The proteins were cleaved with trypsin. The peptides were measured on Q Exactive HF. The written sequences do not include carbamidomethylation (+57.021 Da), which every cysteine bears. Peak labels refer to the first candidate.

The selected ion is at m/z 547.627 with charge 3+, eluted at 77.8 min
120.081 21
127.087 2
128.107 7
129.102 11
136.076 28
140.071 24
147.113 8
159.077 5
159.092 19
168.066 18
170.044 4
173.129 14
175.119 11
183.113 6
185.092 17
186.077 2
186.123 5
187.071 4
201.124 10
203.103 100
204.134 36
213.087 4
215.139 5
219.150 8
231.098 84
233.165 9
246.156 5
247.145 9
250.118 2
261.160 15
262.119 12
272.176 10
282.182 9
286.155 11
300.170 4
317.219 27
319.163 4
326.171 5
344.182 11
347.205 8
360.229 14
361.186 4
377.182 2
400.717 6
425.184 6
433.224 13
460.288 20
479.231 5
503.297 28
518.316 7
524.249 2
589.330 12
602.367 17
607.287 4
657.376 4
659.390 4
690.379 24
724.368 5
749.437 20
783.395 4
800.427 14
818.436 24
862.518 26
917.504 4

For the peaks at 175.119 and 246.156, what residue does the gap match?
With a residue mass of 71.037, alanine (A) matches the gap of 71.037.

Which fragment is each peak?
y1 +R: 175.119
y2 +A: 246.156
y3 +T: 347.205
y4 +L: 460.288
y5 +E: 589.330
y6 +T: 690.379
y7 +Q: 818.436
y8 +V: 917.504
b2 +VT: 201.124
b6: 724.368
y7-H2O: 800.427
y7-H2O²⁺: 400.717
b2-H2O: 183.113
b3-H2O: 282.182
a2: 173.129
int VFN: 361.186
int NYV: 377.182
int FNY: 425.184
int VFNY: 524.249
Imm-F: 120.081
Imm-Y: 136.076

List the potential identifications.
VTVFNYVQTELTAR (prob. 0.99)
Probably mixed in: TELFVWIGK (2+), giving y1 147.113, y2 204.134, b2 231.098, y3 317.219, b3 344.182, y4 503.297, y5 602.367, y6 749.437, y7 862.518